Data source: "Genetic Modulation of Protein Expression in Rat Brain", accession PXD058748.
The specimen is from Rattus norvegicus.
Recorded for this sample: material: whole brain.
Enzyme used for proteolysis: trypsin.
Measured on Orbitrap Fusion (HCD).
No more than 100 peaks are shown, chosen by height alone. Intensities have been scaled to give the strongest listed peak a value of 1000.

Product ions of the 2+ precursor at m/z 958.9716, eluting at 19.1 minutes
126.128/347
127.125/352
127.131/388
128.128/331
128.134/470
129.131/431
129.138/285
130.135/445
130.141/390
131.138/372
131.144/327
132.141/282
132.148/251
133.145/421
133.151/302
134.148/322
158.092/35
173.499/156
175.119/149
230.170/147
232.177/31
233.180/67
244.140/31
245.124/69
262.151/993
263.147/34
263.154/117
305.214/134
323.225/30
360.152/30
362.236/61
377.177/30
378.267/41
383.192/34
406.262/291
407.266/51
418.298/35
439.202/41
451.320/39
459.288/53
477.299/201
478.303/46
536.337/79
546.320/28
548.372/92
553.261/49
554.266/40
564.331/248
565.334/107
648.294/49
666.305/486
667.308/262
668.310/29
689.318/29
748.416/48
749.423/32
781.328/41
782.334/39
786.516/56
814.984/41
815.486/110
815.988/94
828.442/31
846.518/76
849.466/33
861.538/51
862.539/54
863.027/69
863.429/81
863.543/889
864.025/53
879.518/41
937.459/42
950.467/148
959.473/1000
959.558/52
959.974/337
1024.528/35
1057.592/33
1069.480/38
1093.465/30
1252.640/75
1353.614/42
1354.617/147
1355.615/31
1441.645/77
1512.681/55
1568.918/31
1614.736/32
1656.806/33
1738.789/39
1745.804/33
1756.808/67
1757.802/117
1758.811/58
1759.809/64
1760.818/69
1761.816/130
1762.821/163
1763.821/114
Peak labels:
175.119  y1
262.151  y2
377.177  y3
666.305  y6
781.328  y7
1353.614  y13
406.262  b1
477.299  b2
564.331  b3
748.416  b5
849.466  b6
158.092  y1-NH3
244.140  y2-H2O
245.124  y2-NH3
360.152  y3-NH3
648.294  y6-H2O
439.202  y8-NH3++
459.288  b2-H2O
546.320  b3-H2O
378.267  a1
536.337  a3
950.467  prec-NH3++
305.214  cleaved tag
126.128  reporter ion
127.125  reporter ion
127.131  reporter ion
128.128  reporter ion
128.134  reporter ion
129.131  reporter ion
129.138  reporter ion
130.135  reporter ion
130.141  reporter ion
131.138  reporter ion
131.144  reporter ion
132.141  reporter ion
132.148  reporter ion
133.145  reporter ion
133.151  reporter ion
134.148  reporter ion
263.154  y2 13C
407.266  b1 13C
478.303  b2 13C
565.334  b3 13C
667.308  y6 13C
668.310  y6 13C2
749.423  b5 13C
782.334  y7 13C
Peptide matches:
1) (+304.21)-TASPSTSSIDSTTDSR | firm, 99%
Modifications: a TMTpro tag on the N-terminus
Chemical formula: C70[13C]7H130N20[15N]2O34
Precursor mass error: -0.5 ppm
Matched intensity: 64%
Cleavages seen: 10 of 15
Stretches of unproven order: P4-S5, S7-I9, S11-T13